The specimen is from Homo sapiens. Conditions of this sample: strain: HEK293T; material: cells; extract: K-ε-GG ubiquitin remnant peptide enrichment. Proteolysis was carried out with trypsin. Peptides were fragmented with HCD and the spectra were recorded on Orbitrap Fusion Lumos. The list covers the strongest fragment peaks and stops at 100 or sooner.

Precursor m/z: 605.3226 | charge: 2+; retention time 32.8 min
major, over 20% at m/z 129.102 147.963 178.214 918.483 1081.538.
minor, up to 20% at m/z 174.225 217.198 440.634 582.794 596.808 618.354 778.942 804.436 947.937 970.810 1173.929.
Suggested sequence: KYNWSAK(gg)AK [80%]; or KYNWSAKAK(gg) [20%]
Too few site-determining ions to place the modification firmly.
Protein match: Large ribosomal subunit protein eL37 (RPL37, P61927)
Explained peaks for the leading candidate: 129.102 y1-H2O; 596.808 precursor-NH3²⁺; 618.354 y5; 804.436 y6; 918.483 y7; 1081.538 y8